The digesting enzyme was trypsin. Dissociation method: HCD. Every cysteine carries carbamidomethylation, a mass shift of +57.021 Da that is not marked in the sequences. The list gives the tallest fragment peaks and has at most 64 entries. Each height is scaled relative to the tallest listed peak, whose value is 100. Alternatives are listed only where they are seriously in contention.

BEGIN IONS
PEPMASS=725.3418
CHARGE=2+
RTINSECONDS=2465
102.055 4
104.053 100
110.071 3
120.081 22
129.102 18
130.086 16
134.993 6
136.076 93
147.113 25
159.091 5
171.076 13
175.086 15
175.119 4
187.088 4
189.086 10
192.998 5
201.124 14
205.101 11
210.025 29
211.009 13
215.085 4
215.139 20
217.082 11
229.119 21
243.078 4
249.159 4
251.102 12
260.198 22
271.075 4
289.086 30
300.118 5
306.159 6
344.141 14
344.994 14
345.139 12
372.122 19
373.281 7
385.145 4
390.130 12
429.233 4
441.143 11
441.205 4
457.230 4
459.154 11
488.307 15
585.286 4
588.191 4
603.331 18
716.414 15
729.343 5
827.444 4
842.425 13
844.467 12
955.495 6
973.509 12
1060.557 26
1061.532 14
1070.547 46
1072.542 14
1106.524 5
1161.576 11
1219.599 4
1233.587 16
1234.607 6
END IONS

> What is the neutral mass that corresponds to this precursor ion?
Multiplying (m/z − 1.00728) by 2 gives a neutral mass of 1448.669 Da.

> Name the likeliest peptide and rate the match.
[Acetyl]-DMTSEQLDDILK (confident)

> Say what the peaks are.
immonium E = 102.055 | immonium M = 104.053 | y1-H2O = 129.102 | y1-NH3 = 130.086 | y1 = 147.113 | y2 = 260.198 | b2-H2O = 271.075 | b2 = 289.086 | internal-SEQ = 345.139 | b3-H2O = 372.122 | y3 = 373.281 | b3 = 390.130 | internal-LDDI = 457.230 | b4-H2O = 459.154 | y4 = 488.307 | b5-H2O = 588.191 | y5 = 603.331 | y6 = 716.414 | y7-NH3 = 827.444 | y7 = 844.467 | y8-H2O = 955.495 | y8 = 973.509 | y9 = 1060.557

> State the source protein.
Sodium/potassium-transporting ATPase subunit alpha-1 (ATP1A1, P05023), residues 672 to 683.

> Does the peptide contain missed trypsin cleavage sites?
There are none.

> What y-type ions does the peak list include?
y1, y2, y3, y4, y5, y6, y7, y8 and y9.

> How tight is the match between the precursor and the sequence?
Referenced to the computed m/z of 725.3425, the error is -1.0 ppm.